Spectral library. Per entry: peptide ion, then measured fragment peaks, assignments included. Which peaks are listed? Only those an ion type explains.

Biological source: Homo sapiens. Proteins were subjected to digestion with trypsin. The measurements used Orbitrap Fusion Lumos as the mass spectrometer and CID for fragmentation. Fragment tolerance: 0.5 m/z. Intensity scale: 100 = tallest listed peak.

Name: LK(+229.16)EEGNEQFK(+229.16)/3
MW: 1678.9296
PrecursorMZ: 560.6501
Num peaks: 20
376.22 76 y1
377.25 13 y1 M+1
471.30 7 b2
506.70 20 b7-NH3^2 or b7-H2O^2
515.18 33 b7^2
523.35 100 y2
524.22 20 y2 M+1
540.71 5 y7^2
554.82 47 precursor-H2O^3
570.66 27 b8-H2O^2 or b8-NH3^2
579.36 46 b8^2
600.34 8 b3
651.37 46 y3
652.78 34 b9^2
729.39 16 b4
780.49 8 y4
786.37 8 b5
787.31 4 b5 M+1
900.47 14 b6
1029.49 10 b7
Posterior probability: 99%

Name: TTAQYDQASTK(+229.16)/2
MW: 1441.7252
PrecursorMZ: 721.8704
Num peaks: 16
376.23 63 y1
402.08 15 b4
477.36 53 y2
547.16 12 b5-H2O
564.29 100 y3
585.28 28 y8^2
620.75 64 y9^2
635.38 55 y4
636.29 14 y4 M+1
680.13 46 b6
713.06 68 precursor-H2O^2
763.50 62 y5
878.56 92 y6
966.42 14 b9
1041.53 57 y7
1042.68 20 y7 M+1
Posterior probability: 99%

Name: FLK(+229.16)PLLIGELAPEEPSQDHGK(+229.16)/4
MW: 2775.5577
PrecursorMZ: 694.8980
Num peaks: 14
376.26 2 y1
451.70 5 y10^3
471.40 6 b6^2
499.39 3 y7^2
528.01 10 b7^2
618.41 5 b3
619.45 3 b3 M+1
677.19 100 y10^2
712.70 52 y11^2
713.41 28 b11^2
720.66 3 y18^3
769.14 10 y12^2
862.14 14 y14^2
918.69 5 y15^2
Posterior probability: 99%